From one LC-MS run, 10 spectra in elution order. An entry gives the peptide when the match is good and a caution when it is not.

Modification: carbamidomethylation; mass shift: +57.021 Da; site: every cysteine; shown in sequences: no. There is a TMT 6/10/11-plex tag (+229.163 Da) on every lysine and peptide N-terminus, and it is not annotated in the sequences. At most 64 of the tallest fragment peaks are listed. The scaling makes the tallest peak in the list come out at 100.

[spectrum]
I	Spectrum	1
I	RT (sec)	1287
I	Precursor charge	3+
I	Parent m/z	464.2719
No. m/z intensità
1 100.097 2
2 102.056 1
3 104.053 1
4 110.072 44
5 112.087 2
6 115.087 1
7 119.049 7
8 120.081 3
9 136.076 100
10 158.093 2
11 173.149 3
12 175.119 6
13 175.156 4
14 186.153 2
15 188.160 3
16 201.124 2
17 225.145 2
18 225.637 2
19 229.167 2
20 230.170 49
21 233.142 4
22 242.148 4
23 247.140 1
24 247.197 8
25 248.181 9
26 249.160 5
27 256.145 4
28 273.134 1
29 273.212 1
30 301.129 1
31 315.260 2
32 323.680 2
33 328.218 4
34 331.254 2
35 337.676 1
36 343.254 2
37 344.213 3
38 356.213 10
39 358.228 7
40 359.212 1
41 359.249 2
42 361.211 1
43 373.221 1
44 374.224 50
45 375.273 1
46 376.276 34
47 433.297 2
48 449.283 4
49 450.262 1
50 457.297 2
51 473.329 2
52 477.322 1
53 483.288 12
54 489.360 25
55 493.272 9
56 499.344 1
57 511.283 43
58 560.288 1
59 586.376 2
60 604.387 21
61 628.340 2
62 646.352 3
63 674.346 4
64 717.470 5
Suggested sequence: QH[Oxidation]YIDLK
Conf.: 0.60
Peak annotations:
376.276	y1
489.360	y2
604.387	y3
717.470	y4
358.228	b1
511.283	b2
256.145	b2^2
674.346	b3
337.676	b3^2
359.249	y1-17
586.376	y3-18
493.272	b2-18
247.140	b2-18^2
483.288	a2
646.352	a3
110.072	immonium H
136.076	immonium Y
230.170	cleaved tag

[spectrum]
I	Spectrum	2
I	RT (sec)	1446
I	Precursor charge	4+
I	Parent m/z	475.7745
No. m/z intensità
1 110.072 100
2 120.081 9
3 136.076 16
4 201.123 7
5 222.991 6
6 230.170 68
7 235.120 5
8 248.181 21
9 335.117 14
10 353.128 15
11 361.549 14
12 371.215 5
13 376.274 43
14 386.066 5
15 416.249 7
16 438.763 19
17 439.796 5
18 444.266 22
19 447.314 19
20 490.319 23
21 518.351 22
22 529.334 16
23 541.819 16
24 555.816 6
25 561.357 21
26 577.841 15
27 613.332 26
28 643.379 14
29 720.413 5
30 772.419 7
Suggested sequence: VDYLRPHDIANK with an M+1 precursor
Conf.: 0.99
Backbone bonds with an ion: 8 of 11
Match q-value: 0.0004
Protein match: Proteasome subunit beta (psmb7, A0A8M9PQK9)
Protein's organism: Danio rerio
Peak annotations:
376.274	y1
490.319	y2
561.357	y3
444.266	b2
720.413	b4
438.763	b5^2
555.816	b7^2
613.332	b8^2
235.120	internal-PH
110.072	immonium H
136.076	immonium Y
230.170	cleaved tag

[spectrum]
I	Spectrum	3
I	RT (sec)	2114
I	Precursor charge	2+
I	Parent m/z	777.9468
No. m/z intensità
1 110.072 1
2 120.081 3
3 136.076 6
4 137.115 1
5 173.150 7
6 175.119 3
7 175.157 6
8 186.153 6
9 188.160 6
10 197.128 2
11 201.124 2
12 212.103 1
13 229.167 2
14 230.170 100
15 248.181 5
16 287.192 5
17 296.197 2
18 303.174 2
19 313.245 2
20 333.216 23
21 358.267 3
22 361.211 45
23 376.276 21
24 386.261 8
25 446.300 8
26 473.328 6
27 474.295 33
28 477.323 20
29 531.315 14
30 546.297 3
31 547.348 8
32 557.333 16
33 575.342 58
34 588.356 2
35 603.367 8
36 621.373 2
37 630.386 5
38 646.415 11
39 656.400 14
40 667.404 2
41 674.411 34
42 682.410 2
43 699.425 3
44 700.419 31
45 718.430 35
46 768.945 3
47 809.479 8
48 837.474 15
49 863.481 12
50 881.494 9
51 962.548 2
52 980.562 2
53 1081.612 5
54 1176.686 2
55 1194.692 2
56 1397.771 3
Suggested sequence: MLTVYP[Oxidation]QTK
Conf.: 0.65
Peak annotations:
376.276	y1
477.323	y2
718.430	y4
881.494	y5
980.562	y6
1081.612	y7
1194.692	y8
361.211	b1
474.295	b2
575.342	b3
674.411	b4
837.474	b5
358.267	y1-18
588.356	y3-17
700.419	y4-18
863.481	y5-18
962.548	y6-18
1176.686	y8-18
557.333	b3-18
656.400	b4-18
333.216	a1
446.300	a2
547.348	a3
646.415	a4
809.479	a5
768.945	p-18^2
201.124	internal-TV
136.076	immonium Y
230.170	cleaved tag

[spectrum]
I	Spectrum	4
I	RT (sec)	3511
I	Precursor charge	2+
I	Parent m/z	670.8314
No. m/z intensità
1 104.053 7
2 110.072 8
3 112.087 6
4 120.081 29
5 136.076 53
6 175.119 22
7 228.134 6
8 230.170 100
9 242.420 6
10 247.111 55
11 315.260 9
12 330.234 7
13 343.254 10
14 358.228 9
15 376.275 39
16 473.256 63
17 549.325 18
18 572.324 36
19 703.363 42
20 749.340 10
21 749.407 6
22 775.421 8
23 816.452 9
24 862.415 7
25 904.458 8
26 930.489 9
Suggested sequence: QDVMLNYPM with an M+1 precursor
Conf.: 0.99
Backbone bonds with an ion: 7 of 8
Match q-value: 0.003
Protein match: 116 kDa U5 small nuclear ribonucleoprotein component isoform X1 (eftud2, A0AC58IHT3)
Protein's organism: Danio rerio
Peak annotations:
247.111	y2
358.228	b1
473.256	b2
572.324	b3
703.363	b4
816.452	b5
930.489	b6
330.234	a1
228.134	internal-LN
104.053	immonium M
136.076	immonium Y
230.170	cleaved tag

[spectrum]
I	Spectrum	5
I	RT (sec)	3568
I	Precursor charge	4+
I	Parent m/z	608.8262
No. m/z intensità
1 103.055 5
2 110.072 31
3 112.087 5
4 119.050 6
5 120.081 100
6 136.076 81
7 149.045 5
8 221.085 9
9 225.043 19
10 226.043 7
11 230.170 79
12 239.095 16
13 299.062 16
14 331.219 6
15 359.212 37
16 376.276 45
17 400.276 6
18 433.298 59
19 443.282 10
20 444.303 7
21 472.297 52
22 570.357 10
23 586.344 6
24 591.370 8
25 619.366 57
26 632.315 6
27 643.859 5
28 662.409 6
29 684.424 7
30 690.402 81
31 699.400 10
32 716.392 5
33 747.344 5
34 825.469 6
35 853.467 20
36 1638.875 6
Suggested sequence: EIFAYFSGDKDEHGK with an M+2 precursor
Conf.: 0.99
Backbone bonds with an ion: 11 of 14
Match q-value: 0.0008
Protein match: Thioredoxin domain-containing protein 17 (txndc17, Q6DBT3)
Protein's organism: Danio rerio
Peak annotations:
376.276	y1
433.298	y2
570.357	y3
699.400	y4
586.344	y6^2
643.859	y7^2
359.212	b1
472.297	b2
619.366	b3
690.402	b4
853.467	b5
331.219	a1
444.303	a2
591.370	a3
662.409	a4
825.469	a5
110.072	immonium H
120.081	immonium F
136.076	immonium Y
230.170	cleaved tag

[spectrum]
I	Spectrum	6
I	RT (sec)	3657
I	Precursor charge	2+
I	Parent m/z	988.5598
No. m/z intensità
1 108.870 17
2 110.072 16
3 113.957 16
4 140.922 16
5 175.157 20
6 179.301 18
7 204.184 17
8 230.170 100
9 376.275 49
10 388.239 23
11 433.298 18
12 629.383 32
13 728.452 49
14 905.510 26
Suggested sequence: ASLGAVLTEGGMVQGK
Conf.: 0.90
Precursor mass error: -6.4 ppm
Backbone bonds with an ion: 6 of 15
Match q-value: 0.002
Peak annotations:
376.275	y1
433.298	y2
905.510	y7
388.239	b2
629.383	b5
728.452	b6
230.170	cleaved tag

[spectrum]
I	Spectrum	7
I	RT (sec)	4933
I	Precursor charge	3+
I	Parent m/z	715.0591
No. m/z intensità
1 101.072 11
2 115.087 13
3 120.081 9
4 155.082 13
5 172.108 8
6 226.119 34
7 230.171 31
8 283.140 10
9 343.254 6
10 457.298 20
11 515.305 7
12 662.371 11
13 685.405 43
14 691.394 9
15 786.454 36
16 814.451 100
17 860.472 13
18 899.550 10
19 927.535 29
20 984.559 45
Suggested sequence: DGLAVEVRGSN[Deamidated]GAFYK with an M+1 precursor
Conf.: 0.20
Runners-up: DGLAVEVRGSNGAFYK with an M+2 precursor 0.15
Peak annotations, assuming the first:
515.305	b3
685.405	b5
814.451	b6
786.454	a6
120.081	immonium F
230.171	cleaved tag

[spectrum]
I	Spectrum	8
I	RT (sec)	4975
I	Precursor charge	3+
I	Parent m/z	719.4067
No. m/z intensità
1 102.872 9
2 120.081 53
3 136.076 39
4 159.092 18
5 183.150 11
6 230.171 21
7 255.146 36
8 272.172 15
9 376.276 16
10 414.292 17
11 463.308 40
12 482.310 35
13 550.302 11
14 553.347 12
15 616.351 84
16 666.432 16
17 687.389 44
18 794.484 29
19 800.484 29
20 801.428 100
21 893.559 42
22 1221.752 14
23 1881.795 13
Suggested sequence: LASDANLNAYVQLAPLPR with an M+1 precursor
Conf.: 0.99
Backbone bonds with an ion: 10 of 17
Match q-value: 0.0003
Protein match: pancreatic elastase (cela1.5, Q6DHC9)
Protein's organism: Danio rerio
Peak annotations:
272.172	y2
482.310	y4
553.347	y5
666.432	y6
794.484	y7
893.559	y8
414.292	b2
616.351	b4
687.389	b5
801.428	b6
255.146	y2-17
136.076	immonium Y
230.171	cleaved tag

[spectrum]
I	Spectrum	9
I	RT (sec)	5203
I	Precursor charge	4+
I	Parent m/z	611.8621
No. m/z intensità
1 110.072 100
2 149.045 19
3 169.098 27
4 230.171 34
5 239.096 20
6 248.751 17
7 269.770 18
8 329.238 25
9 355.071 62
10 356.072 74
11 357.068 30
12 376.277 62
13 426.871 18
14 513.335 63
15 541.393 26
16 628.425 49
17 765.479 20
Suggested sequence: VIVSHPALMNQVADLLHK with an M+1 precursor
Conf.: 0.90
Backbone bonds with an ion: 6 of 17
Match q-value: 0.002
Protein match: Uridine 5'-monophosphate synthase (umps, B8JLL1)
Protein's organism: Danio rerio
Peak annotations:
376.277	y1
513.335	y2
329.238	b1
541.393	b3
628.425	b4
765.479	b5
169.098	internal-PA
110.072	immonium H
230.171	cleaved tag

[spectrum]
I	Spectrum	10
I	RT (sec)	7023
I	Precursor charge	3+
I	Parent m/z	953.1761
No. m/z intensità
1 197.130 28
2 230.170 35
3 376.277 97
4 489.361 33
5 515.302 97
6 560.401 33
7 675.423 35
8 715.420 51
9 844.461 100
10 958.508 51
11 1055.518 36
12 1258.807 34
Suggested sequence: IGDSLENN[Deamidated]GNNNQLAATLLDAIK
Conf.: 0.35
Runners-up: IGDSLENNGNN[Deamidated]NQLAATLLDAIK 0.15; IGDSLENNGNNN[Deamidated]QLAATLLDAIK 0.15; IGDSLENNGN[Deamidated]NNQLAATLLDAIK 0.15
Protein match: Uncharacterized protein isoform X1 (si:ch73-359m17.2, A0AC58HZE2)
Protein's organism: Danio rerio
Peak annotations, assuming the first:
376.277	y1
489.361	y2
560.401	y3
675.423	y4
515.302	b3
715.420	b5
844.461	b6
958.508	b7
1055.518	b8-18
230.170	cleaved tag

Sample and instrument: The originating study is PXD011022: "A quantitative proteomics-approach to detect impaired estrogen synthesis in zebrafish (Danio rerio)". Source species: Danio rerio. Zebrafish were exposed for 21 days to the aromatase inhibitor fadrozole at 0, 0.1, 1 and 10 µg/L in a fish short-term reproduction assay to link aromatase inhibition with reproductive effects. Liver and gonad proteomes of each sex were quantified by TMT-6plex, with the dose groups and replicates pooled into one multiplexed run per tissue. Recorded for this sample: material: testis; time: 21 days exposure. Protease for the digest: trypsin. The mass spectrometer used for acquisition was Q Exactive.